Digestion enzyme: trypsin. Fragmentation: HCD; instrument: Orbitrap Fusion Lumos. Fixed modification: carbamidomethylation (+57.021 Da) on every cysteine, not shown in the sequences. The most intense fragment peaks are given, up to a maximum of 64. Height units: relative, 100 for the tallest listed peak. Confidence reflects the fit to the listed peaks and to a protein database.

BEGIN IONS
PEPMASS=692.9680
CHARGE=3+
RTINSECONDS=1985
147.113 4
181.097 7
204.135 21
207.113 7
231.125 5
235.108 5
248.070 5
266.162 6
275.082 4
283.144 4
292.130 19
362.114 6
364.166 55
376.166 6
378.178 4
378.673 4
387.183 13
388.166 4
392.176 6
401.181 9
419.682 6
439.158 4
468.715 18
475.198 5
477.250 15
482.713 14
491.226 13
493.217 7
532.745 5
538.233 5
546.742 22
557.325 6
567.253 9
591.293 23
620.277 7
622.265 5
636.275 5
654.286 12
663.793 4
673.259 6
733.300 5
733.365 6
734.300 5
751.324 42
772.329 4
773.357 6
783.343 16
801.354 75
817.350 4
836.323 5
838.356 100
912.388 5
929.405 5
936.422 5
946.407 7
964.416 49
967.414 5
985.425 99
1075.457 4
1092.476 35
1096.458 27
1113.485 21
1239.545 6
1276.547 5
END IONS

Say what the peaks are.
147.113 y1; 204.135 y2; 207.113 int. SF-CO; 235.108 int. SF; 248.070 int. SC; 266.162 b2; 275.082 int. CN; 292.130 int. YQ; 362.114 int. SCN; 364.166 y3; 376.166 y6++; 388.166 int. CNI; 392.176 b7-H2O++; 401.181 b7++; 419.682 y7++; 439.158 int. HDAD; 475.198 int. SCNI; 477.250 y4; 482.713 b8++; 493.217 y8++; 538.233 b9-NH3++; 546.742 b9++; 567.253 b5; 591.293 y5; 620.277 b10++; 636.275 b6-H2O; 654.286 b6; 663.793 b11++; 734.300 y6-NH3; 751.324 y6; 773.357 a7; 783.343 b7-H2O; 801.354 b7; 838.356 y7; 936.422 a8; 946.407 b8-H2O; 964.416 b8; 967.414 y8-H2O; 985.425 y8; 1075.457 b9-NH3; 1092.476 b9; 1096.458 y9-NH3; 1113.485 y9; 1239.545 b10; 1276.547 y10

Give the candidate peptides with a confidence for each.
KHDADSFYQFSCNICGK 0.99

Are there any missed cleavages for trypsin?
Total missed: 1 (after K1).

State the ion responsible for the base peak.
At m/z 838.356: y7, corresponding to the last 7 residues (SCNICGK), charge 1+.